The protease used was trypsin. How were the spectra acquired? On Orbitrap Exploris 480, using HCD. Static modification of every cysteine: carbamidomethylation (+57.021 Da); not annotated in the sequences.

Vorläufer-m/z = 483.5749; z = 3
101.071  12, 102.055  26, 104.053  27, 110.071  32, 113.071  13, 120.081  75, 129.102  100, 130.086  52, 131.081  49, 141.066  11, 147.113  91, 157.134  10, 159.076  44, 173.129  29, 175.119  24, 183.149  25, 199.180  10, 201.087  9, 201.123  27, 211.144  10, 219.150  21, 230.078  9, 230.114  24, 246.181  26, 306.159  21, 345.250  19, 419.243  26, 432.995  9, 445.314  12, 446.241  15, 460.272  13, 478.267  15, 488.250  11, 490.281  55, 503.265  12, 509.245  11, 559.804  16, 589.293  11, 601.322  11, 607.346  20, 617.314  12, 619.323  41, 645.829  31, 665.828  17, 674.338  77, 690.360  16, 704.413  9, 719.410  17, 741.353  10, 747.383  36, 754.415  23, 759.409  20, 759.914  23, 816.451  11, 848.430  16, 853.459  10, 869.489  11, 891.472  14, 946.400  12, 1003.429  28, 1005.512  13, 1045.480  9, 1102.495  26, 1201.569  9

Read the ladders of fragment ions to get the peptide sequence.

The neutral mass is 1447.703 Da for the 3+ precursor at m/z 483.5749.

Start at 19.018 (water plus a proton) and follow the y series from the C-terminus:
y1 147.113: +128.095 = K
y2 246.181: +99.068 = V
y3 345.250: +99.069 = V
y4 460.272: +115.022 = D
y5 607.346: +147.074 = F
y6 754.415: +147.069 = F
y7 891.472: +137.057 = H
y8 1005.512: +114.040 = N
Between the last y ion and the whole peptide (MH+): 443.20 = a gap, left open

These steps get as far as (443.20 Da)NHFFDVVK, leaving the gaps open.

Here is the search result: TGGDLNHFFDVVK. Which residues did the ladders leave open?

TGGDL accounts for the 443.20 gap (calc. 443.202).
The whole peptide comes to 1447.710 Da, against 1447.703 measured.

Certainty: 99%
Peak identities: y1-H2O at 129.102, y1 at 147.113, y12++ at 674.338, immonium F at 120.081, y1-NH3 at 130.086, a2 at 131.081, b2 at 159.076, immonium H at 110.071, y11++ at 645.829, y3++ at 173.129, y2 at 246.181, y6 at 754.415, y5 at 607.346, y3 at 345.250, y12-NH3++ at 665.828, y9++ at 559.804, y7++ at 446.241, y7 at 891.472, y8 at 1005.512, y4 at 460.272, y10++ at 617.314, y8++ at 503.265, b2-H2O at 141.066, internal-GGD at 230.078